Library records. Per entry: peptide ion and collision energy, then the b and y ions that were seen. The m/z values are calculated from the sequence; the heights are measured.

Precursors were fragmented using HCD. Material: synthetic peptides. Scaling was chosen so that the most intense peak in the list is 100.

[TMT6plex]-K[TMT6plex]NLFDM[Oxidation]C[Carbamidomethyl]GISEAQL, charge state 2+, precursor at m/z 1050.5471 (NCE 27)
260.16 10 y2
331.20 6 y3
460.24 2 y4
547.27 9 y5
587.43 9 b1
660.36 3 y6
692.36 5 b7(2+)
701.47 4 b2
717.38 2 y7
720.87 17 b8(2+)
777.41 59 b9(2+)
814.56 8 b3
820.93 30 b10(2+)
877.41 2 y8
885.45 74 b11(2+)
920.97 92 b12(2+)
961.62 10 b4
985.00 100 b13(2+)
1024.44 9 y9
1076.65 36 b5
1223.69 5 b6
1383.72 3 b7
1553.82 8 b9
1769.90 2 b11

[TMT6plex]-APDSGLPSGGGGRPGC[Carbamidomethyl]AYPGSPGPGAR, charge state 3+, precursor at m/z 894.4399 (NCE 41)
175.12 52 y1
229.13 6 y5(2+)
246.16 3 y2
301.21 100 b1
398.21 7 y9(2+)
398.26 2 b2
400.23 15 y4
457.25 7 y5
513.29 51 b3
554.30 43 y6
600.32 12 b4
641.34 6 y7
657.34 49 b5
669.85 4 b13(2+)
698.36 9 y8
750.36 2 y15(2+)
770.42 37 b6
795.41 71 y9
826.90 4 b16(2+)
835.89 3 y18(2+)
862.42 5 b17(2+)
864.41 7 y19(2+)
907.92 3 y20(2+)
943.95 10 b18(2+)
956.45 28 y21(2+)
958.47 20 y10
1011.53 3 b9
1012.99 3 y22(2+)
1020.99 3 b20(2+)
1029.51 13 y11
1041.50 8 y23(2+)
1064.51 5 b21(2+)
1085.02 58 y24(2+)
1141.54 3 b23(2+)
1142.53 4 y25(2+)
1189.54 6 y12
1191.06 28 y26(2+)
1246.56 8 y13
1254.10 4 b26(2+)
1343.62 55 y14

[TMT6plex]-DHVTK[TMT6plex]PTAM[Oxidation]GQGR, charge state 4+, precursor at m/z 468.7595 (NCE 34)
175.12 5 y1
232.14 4 y2
241.63 25 b2(2+)
282.63 3 y5(2+)
291.17 15 b3(2+)
318.15 1 y6(2+)
341.69 24 b4(2+)
345.20 26 b1
347.21 35 b5(3+)
360.20 4 y3
379.57 6 b6(3+)
413.25 4 b7(3+)
417.22 38 y4
436.93 5 b8(3+)
482.26 100 b2
520.32 63 b5(2+)
564.26 10 y5
581.32 7 b3
595.83 11 y9(2+)
619.37 6 b7(2+)
635.29 11 y6
646.35 15 y10(2+)
654.89 5 b8(2+)
682.37 3 b4
695.89 2 y11(2+)
736.34 8 y7
833.39 10 y8

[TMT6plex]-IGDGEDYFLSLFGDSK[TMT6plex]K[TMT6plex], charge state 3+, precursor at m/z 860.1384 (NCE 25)
343.25 18 b1
376.28 9 y1
410.79 100 y3(2+)
468.30 6 y4(2+)
515.30 57 b3
570.34 13 y6(2+)
626.89 7 y7(2+)
670.40 12 y8(2+)
816.39 29 b6
820.57 7 y3
882.01 33 y11(2+)
935.59 5 y4
939.52 5 y12(2+)
979.46 10 b7
992.61 15 y5
1032.56 90 y14(2+)
1102.07 16 b16(2+)
1118.58 21 y16(2+)
1126.53 8 b8
1439.73 7 b11
1758.84 27 b14

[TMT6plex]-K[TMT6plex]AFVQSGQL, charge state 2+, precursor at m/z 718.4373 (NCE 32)
132.10 2 y1
260.16 7 y2
317.18 3 y3
404.21 3 y4
452.80 47 b4(2+)
516.83 100 b5(2+)
532.27 4 y5
560.35 54 b6(2+)
587.43 19 b1
588.86 59 b7(2+)
652.89 100 b8(2+)
658.47 12 b2
805.53 28 b3
904.60 26 b4
1032.66 22 b5
1119.69 9 b6
1176.71 12 b7